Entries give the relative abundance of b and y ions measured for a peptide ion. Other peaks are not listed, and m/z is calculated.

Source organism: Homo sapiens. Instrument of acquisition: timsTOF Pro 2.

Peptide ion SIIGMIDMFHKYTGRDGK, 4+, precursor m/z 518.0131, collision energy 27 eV
531.278|0.249 <y9(2+)>
532.284|0.185 <y5>
604.812|0.329 <y10(2+)>
633.331|0.345 <y6>
670.332|0.462 <y11(2+)>
727.846|1.000 <y12(2+)>
784.388|0.185 <y13(2+)>
796.395|0.181 <y7>
849.908|0.201 <y14(2+)>
878.419|0.317 <y15(2+)>
924.490|0.181 <y8>
1061.549|0.173 <y9>
1208.617|0.193 <y10>

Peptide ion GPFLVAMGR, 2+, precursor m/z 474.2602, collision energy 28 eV
302.150|0.459 <b3>
415.234|0.358 <b4>
434.218|0.792 <y4>
514.302|0.648 <b5>
533.286|1.000 <y5>
585.340|0.453 <b6>
646.370|0.786 <y6>
773.401|0.138 <b8>
793.439|0.440 <y7>

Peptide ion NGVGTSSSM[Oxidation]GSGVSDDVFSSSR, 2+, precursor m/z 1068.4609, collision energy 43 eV
349.183|0.805 <y3>
436.215|0.460 <y4>
516.241|0.398 <b6>
583.283|0.460 <y5>
603.273|0.699 <b7>
682.352|1.000 <y6>
797.379|0.460 <y7>
837.341|0.611 <b9>
912.406|0.611 <y8>
999.438|0.451 <y9>
1137.484|0.248 <b13>
1155.528|0.301 <y11>
1242.560|0.327 <y12>
1299.581|0.106 <y13>
1454.570|0.531 <b16>
1533.649|0.575 <y15>

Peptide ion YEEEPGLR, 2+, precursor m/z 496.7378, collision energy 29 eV
293.113|0.187 <b2>
345.224|0.129 <y3>
422.156|0.245 <b3>
442.277|0.636 <y4>
551.198|0.197 <b4>
571.320|0.600 <y5>
700.362|1.000 <y6>
818.357|0.112 <b7>
829.405|0.388 <y7>